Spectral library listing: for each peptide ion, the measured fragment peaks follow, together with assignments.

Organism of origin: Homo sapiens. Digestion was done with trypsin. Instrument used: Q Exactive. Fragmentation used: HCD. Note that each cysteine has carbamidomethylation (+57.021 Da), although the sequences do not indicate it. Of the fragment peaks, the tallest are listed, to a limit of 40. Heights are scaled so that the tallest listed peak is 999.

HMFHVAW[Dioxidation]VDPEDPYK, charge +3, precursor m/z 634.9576
110.072 [893] Imm-H
120.082 [248] Imm-F
129.103 [364] y1-H2O
130.087 [153] y1-NH3
136.077 [214] Imm-Y
147.114 [340] y1
174.057 [199]
233.130 [266] internal PY-CO
261.125 [121] internal PY
269.109 [215] b2
277.122 [231] b4++
310.175 [136] y2
321.132 [372]
326.658 [215] b5++
337.100 [200]
342.133 [379] internal DPE
355.110 [283]
362.178 [173] b6++
407.233 [803] y3
416.179 [163] b3
444.173 [120]
471.212 [450] b7++
511.769 [114]
522.257 [199] y4
553.236 [583] b4
578.263 [291] b9++
652.309 [278] b5
740.358 [145]
748.357 [999] y6
748.833 [122] b12++
807.472 [172]
845.384 [111] y7-H2O
863.390 [171] y7
888.402 [113]
941.425 [149] b7
962.454 [120] y8
1025.501 [284]
1040.498 [149] b8
1155.513 [218] b9
1251.559 [208] y10
Reliability: very likely